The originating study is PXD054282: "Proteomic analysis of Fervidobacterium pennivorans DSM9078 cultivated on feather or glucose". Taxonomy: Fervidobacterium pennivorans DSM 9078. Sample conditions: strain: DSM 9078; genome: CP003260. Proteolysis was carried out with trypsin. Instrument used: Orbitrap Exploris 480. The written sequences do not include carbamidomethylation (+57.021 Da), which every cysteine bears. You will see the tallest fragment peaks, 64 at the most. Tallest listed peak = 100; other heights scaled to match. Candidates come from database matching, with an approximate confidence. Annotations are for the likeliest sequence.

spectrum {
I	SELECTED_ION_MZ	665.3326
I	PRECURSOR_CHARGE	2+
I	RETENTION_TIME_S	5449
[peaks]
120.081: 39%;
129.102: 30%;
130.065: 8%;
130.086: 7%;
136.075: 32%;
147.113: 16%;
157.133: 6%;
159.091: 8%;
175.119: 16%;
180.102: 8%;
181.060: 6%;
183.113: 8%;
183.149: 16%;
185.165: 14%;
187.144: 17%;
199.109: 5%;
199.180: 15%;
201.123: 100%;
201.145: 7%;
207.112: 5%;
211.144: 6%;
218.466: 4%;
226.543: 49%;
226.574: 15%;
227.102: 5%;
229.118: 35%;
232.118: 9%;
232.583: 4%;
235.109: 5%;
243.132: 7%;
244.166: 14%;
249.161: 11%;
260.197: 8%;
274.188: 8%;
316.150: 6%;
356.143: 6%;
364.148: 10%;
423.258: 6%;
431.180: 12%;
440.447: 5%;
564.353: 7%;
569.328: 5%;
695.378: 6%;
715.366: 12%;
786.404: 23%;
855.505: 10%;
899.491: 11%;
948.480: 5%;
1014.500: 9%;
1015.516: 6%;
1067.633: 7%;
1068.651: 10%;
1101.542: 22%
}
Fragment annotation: 147.113 -> y1 +K | 260.197 -> y2 +I | 423.258 -> y3 +Y | 715.366 -> y5 +YE | 786.404 -> y6 +A | 899.491 -> y7 +I | 1014.500 -> y8 +D | 1101.542 -> y9 +S | 229.118 -> b2 +DL | 316.150 -> b3 +S | 431.180 -> b4 +D | 129.102 -> y1-H2O | 130.086 -> y1-NH3 | 201.123 -> a2 | 207.112 -> int(AY-CO) | 235.109 -> int(AY) | 364.148 -> int(AYE) | 136.075 -> imm(Y)
Candidate: DLSDIAYEYIK
Certainty: 0.99
Formula: C61H92N12O21 | Bond coverage: 8 of 10 | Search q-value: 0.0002 | Taxon: Fervidobacterium pennivorans | Neutral mass: 1328.651 Da | Stretches of unproven order: D1-L2, Y7-E8